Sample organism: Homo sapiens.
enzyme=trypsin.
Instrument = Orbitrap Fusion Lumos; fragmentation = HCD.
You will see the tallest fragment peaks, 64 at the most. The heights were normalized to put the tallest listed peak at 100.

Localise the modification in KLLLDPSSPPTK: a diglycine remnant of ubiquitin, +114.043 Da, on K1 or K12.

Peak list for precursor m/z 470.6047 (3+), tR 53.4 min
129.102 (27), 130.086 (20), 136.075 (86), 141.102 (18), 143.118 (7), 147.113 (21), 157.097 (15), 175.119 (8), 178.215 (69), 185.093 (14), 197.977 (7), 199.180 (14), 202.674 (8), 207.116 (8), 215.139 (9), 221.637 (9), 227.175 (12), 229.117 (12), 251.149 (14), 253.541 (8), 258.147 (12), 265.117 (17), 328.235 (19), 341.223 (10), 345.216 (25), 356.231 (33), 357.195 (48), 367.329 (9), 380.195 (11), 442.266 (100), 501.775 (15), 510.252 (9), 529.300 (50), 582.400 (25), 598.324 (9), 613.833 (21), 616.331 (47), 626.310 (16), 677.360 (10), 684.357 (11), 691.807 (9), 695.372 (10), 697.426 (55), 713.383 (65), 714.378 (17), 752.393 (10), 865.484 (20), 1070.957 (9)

The answer is K1, corresponding to K[+114.0429]LLLDPSSPPTK. The fragment evidence, y4 at 442.266, b5 at 697.426 and y7 at 713.383, agrees with K1 but not with K12.

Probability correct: 99%
Explained peaks:
m/z 129.102: y1-18
m/z 130.086: y1-17
m/z 147.113: y1
m/z 157.097: int. PS-28
m/z 185.093: int. PS
m/z 199.180: int. LL-28
m/z 221.637: y4^2+
m/z 227.175: int. LL
m/z 229.117: int. LD
m/z 328.235: a2
m/z 345.216: y3
m/z 356.231: b2
m/z 357.195: y7^2+
m/z 442.266: y4
m/z 529.300: y5
m/z 582.400: b4
m/z 598.324: y6-18
m/z 616.331: y6
m/z 695.372: y7-18
m/z 697.426: b5
m/z 713.383: y7